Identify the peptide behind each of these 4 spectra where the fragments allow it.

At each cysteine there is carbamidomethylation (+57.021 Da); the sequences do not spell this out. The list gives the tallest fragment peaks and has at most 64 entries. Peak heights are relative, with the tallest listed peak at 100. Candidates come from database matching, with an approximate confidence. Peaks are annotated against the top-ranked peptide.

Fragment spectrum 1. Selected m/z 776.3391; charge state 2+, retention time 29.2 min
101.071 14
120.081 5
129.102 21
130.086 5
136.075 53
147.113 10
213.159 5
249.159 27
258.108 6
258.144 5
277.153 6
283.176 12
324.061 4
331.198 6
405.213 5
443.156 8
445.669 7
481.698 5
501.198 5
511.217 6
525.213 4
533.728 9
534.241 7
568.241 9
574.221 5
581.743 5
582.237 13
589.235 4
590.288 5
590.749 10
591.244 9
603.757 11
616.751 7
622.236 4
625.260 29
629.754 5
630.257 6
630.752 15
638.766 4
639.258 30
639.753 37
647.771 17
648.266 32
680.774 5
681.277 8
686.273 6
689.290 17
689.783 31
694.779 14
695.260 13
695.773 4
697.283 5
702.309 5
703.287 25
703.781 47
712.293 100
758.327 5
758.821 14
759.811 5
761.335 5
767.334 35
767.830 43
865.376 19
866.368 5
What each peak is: 147.113 is y1 +K, 590.288 is y5, 277.153 is b2 +YL, 405.213 is b3 +Q, 129.102 is y1-H2O, 130.086 is y1-NH3, 258.144 is y2-NH3, 629.754 is y10-NH3 2+, 249.159 is a2, 767.334 is prec-H2O 2+, 767.830 is prec-NH3 2+, 101.071 is imm Q, 136.075 is imm Y, 630.257 is y10-NH3 2+ 13C
Sequence: YLQEIYNSNNQK plus a calcium ion in place of two protons (+37.947 Da), site not determined
Confidence: uncertain

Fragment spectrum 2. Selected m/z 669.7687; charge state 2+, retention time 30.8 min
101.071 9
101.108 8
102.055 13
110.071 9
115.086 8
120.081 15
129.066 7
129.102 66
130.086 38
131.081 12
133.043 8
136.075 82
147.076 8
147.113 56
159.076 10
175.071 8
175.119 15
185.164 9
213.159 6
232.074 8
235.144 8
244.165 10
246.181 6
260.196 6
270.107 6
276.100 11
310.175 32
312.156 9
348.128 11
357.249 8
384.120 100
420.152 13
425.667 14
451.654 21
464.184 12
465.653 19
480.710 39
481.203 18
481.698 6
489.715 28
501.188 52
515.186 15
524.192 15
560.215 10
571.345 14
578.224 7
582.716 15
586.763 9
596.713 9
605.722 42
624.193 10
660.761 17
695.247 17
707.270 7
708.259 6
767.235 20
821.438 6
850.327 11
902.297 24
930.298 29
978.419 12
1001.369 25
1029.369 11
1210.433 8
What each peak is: 147.113 is y1 +K, 310.175 is y2 +Y, 978.419 is y8, 489.715 is y8 2+, 232.074 is b2 +AC, 515.186 is b5 +EPG, 767.235 is b7 +VD[+37.9469], 930.298 is b8 +Y, 1029.369 is b9 +V, 129.102 is y1-H2O, 130.086 is y1-NH3, 707.270 is y5-H2O, 708.259 is y5-NH3, 480.710 is y8-H2O 2+, 481.203 is y8-NH3 2+, 902.297 is a8, 1001.369 is a9, 660.761 is prec-H2O 2+, 101.108 is imm K, 102.055 is imm E, 133.043 is imm C(cam), 136.075 is imm Y
Sequence: ACEPGVDYVYK + a calcium ion in place of two protons (+37.947 Da) (site open)
Confidence: probable

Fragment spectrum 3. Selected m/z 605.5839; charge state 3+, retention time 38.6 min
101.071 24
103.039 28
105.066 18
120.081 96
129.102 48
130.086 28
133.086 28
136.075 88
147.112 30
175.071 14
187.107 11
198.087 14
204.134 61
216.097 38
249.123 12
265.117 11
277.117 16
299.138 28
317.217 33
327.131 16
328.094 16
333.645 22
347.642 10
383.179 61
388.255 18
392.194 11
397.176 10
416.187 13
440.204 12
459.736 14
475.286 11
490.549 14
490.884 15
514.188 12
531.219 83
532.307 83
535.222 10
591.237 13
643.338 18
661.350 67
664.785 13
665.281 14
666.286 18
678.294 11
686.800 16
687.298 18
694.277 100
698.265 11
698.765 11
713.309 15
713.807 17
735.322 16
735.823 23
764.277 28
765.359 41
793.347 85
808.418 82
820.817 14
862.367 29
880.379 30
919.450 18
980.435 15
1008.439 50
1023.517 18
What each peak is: 327.131 is y6 2+, 862.367 is b6, 820.817 is b13 2+
Sequence: KWNCWSNWSSCSGR
Confidence: outside chance
Next best: MEEASDTCEADCLRK [outside chance]
Different peptides fit this precursor.

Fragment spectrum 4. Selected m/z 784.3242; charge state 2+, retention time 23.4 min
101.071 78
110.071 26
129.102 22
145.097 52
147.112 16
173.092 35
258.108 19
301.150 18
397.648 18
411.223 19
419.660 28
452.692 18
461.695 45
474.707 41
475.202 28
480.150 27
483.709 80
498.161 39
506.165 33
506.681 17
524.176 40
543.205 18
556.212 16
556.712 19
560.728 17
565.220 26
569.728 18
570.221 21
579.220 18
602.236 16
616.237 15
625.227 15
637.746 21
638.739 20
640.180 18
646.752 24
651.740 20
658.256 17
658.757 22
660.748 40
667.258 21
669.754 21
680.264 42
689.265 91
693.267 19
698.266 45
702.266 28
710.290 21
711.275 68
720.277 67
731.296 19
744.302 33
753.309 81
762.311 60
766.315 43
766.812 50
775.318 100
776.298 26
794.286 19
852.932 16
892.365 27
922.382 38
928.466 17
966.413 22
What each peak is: 147.112 is y1 +K, 411.223 is y3 +YT, 928.466 is y8, 569.728 is y10 2+ +GD[+37.9469], 173.092 is b2 +TA, 301.150 is b3 +Q, 640.180 is b6 +EGD[+37.9469], 579.220 is b11 2+, 660.748 is b12 2+ +Y, 711.275 is b13 2+ +T, 129.102 is y1-H2O, 560.728 is y10-H2O 2+, 570.221 is b11-H2O 2+, 651.740 is b12-H2O 2+, 702.266 is b13-H2O 2+, 145.097 is a2, 775.318 is prec-H2O 2+, 101.071 is imm Q, 110.071 is imm H
Sequence: TAQEGDHGSHVYTK + a calcium ion in place of two protons (+37.947 Da) (site open)
Confidence: probable
Organism: Homo sapiens

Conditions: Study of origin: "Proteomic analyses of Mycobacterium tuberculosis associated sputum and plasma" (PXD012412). The study's record names Mycobacterium tuberculosis and Homo sapiens. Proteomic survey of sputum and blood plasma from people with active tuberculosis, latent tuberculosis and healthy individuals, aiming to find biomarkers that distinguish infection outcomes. Proteins were cut into peptides with trypsin. Acquired on Q Exactive with HCD.